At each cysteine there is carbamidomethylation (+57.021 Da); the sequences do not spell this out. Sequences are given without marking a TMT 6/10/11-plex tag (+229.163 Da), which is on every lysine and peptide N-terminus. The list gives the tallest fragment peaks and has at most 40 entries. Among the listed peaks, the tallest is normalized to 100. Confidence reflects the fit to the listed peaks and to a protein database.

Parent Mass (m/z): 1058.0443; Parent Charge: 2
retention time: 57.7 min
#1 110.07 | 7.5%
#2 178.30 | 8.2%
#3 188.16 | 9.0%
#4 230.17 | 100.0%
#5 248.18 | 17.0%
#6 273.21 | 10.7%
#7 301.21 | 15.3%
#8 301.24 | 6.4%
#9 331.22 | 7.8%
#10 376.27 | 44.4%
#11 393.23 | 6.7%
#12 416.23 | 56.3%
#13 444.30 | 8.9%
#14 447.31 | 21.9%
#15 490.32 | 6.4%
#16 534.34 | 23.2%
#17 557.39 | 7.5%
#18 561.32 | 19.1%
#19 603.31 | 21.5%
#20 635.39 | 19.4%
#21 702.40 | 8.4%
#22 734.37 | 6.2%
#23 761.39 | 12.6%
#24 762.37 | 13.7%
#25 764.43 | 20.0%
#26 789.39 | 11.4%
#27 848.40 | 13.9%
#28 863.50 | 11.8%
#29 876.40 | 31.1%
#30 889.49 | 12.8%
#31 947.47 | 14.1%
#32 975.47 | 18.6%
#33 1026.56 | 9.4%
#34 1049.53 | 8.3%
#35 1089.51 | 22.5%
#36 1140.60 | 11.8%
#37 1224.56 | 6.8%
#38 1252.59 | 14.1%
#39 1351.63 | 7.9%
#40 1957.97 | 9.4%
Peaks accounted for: 376.27: y1 +K | 447.31: y2 +A | 534.34: y3 +S | 635.39: y4 +T | 764.43: y5 +E | 863.50: y6 +V | 1026.56: y7 +Y | 1140.60: y8 +N | 301.21: b1 +A | 416.23: b2 +D | 762.37: b4 +QW[Dioxidation] | 876.40: b5 +N | 975.47: b6 +V | 1089.51: b7 +N | 1252.59: b8 +Y | 1351.63: b9 +V | 273.21: a1 | 734.37: a4 | 848.40: a5 | 947.47: a6 | 1049.53: precursor-NH3^2 | 230.17: intact tag
Best match: ADQW[Dioxidation]NVNYVETSAK (prob. 90%)
Modified residues: dioxidation on W4
Molecular formula: C87[13C]8H145N21[15N]2O31
Calculated monoisotopic mass: 2114.0686 Da
Mass error: +2.6 ppm
Bond coverage: 12 of 13
From protein: Ras-related protein Ral-A (Rala, P63321)
Position in protein: 146-159
Taxon: Mus musculus
Precursor neutral mass: 2114.074 Da
Residues whose order the peaks leave open: Q3-W4

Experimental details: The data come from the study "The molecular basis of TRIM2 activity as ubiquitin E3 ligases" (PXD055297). The study's record names Homo sapiens and Mus musculus. Protease: trypsin. For these spectra the fragmentation method was HCD.